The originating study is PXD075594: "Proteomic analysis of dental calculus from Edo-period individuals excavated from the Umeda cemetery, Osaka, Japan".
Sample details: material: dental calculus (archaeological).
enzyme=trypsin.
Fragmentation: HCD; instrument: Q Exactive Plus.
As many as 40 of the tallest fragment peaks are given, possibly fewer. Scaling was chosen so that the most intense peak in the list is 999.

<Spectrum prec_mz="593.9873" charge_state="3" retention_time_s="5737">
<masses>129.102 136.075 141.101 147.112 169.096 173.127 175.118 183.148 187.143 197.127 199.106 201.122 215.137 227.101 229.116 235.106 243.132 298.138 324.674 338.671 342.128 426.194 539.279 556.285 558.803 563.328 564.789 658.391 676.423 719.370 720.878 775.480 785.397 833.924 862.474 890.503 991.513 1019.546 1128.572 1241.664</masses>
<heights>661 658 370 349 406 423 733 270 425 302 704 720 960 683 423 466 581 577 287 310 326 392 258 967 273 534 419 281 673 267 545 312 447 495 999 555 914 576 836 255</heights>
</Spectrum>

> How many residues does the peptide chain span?
Residues: 15.

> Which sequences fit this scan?
IPEAQIHEGFQELLR
Probability: 0.99

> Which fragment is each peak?
175.118 y1+, 183.148 a2+, 298.138 int PEA, 426.194 int PEAQ, 539.279 b5+, 556.285 y14+++, 564.789 y9++, 720.878 y12++, 785.397 y13++, 833.924 y14++, 862.474 y7+, 991.513 y8+, 1128.572 y9+, 1241.664 y10+